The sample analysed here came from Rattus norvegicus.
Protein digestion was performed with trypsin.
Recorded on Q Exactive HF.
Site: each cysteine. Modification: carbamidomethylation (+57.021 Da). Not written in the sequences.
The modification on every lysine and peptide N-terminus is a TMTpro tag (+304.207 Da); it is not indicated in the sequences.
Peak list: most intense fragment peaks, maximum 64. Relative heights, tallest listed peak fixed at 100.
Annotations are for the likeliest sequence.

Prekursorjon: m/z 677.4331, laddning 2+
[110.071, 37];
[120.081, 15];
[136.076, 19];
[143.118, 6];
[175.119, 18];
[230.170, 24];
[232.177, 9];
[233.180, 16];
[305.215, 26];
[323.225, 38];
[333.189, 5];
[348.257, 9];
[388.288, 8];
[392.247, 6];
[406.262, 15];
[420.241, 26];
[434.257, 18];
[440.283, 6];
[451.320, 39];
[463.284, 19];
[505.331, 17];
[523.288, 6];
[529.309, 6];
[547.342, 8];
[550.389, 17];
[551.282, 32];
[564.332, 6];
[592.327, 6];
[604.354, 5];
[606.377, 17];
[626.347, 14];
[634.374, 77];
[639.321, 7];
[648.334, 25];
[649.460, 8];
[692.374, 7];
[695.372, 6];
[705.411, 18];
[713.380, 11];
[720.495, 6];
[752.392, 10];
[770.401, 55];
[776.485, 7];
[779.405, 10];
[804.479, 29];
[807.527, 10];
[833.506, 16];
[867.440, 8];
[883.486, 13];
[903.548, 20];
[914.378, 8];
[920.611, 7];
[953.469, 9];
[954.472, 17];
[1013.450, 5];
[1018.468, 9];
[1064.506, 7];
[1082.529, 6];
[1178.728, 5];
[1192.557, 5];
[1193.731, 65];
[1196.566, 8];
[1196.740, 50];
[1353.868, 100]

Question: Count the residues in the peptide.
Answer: Its length is 7 residues.

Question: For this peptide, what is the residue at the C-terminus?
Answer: It is lysine (K).

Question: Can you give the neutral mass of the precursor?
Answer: The neutral mass is 1352.852 Da, from (m/z − 1.00728) × 2.

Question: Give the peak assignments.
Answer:
* 451.320 = y1 +K
* 550.389 = y2 +V
* 649.460 = y3 +V
* 720.495 = y4 +A
* 807.527 = y5 +S
* 920.611 = y6 +L
* 434.257 = b1 +E
* 547.342 = b2 +L
* 634.374 = b3 +S
* 705.411 = b4 +A
* 804.479 = b5 +V
* 903.548 = b6 +V
* 406.262 = a1
* 606.377 = a3
* 776.485 = a5
* 1353.868 = precursor
* 305.215 = intact tag

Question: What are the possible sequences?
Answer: ELSAVVK
Reliability: confident
Next best: nothing close